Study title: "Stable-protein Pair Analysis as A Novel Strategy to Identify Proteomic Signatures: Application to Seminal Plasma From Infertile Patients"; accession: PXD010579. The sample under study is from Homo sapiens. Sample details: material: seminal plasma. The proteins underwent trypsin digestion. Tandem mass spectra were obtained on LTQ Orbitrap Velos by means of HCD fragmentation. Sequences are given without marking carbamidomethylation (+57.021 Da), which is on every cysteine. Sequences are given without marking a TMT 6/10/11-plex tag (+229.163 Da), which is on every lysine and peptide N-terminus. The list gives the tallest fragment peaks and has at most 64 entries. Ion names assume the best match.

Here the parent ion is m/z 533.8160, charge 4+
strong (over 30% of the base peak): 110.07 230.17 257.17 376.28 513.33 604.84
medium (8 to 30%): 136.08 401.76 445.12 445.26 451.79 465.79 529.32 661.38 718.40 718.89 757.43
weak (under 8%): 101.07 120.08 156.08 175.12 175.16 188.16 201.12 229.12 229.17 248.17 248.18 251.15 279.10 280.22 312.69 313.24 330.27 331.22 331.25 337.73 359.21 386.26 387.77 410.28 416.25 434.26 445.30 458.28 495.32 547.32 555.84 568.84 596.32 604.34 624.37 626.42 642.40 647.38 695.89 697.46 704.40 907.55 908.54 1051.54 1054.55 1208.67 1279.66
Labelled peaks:
mz,ion
376.28,y1+ +K
513.33,y2+ +H
257.17,y2++
626.42,y3+ +L
697.46,y4+ +A
337.73,b2++ +KS
401.76,b3++ +Q
465.79,b4++ +Q
547.32,b5++ +Y
1208.67,b6+ +D
604.84,b6++
661.38,b7++ +L
718.40,b8++ +N
495.32,y2-H2O+
596.32,b6-NH3++
529.32,p-H2O++++
201.12,internal DL-CO
229.12,internal DL
251.15,internal LH
279.10,internal YD
101.07,immonium Q
110.07,immonium H
136.08,immonium Y
230.17,tag ion
Candidate peptides:
1. KSQQYDLNALHK - 99%
Molecular formula: C87[13C]12H161N22[15N]3O26
Calculated monoisotopic mass: 2131.2358 Da
Matched intensity: 69%
Backbone bonds with an ion: 10 of 11
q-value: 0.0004
Stretches of unproven order: K1-S2